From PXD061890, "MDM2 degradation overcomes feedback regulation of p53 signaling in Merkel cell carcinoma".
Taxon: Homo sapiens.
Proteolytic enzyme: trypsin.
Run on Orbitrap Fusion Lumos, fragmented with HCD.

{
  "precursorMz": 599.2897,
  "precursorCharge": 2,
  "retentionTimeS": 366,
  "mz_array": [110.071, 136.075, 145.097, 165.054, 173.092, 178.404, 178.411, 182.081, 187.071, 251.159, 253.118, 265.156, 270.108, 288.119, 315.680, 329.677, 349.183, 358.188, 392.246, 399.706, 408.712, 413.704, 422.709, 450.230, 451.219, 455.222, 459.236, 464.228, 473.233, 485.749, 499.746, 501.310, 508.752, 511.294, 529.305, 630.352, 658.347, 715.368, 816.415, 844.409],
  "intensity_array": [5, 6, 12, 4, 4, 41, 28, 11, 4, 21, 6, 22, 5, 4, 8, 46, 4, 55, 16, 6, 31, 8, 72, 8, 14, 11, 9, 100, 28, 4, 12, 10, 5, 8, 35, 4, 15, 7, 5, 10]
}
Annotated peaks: 182.081 = y1, 253.118 = y2, 392.246 = b1, 529.305 = b2, 658.347 = b3, 715.368 = b4, 358.188 = b4 2+, 844.409 = b5, 422.709 = b5 2+, 473.233 = b6 2+, 508.752 = b7 2+, 511.294 = b2-H2O, 349.183 = b4-H2O 2+, 413.704 = b5-H2O 2+, 464.228 = b6-H2O 2+, 499.746 = b7-H2O 2+, 501.310 = a2, 630.352 = a3, 816.415 = a5, 145.097 = TA-CO internal, 173.092 = TA internal, 187.071 = EG internal, 270.108 = GET-H2O internal, 288.119 = GET internal, 110.071 = immonium H, 136.075 = immonium Y
Proposed peptide: [+304.2071]-SHEGETAY
Estimated probability: 99%
PTMs: a TMTpro tag on the N-terminus
Explained intensity: 64%
Cleavages seen: 7 of 7
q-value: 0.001
Neutral mass: 1196.565 Da
Stretches of unproven order: none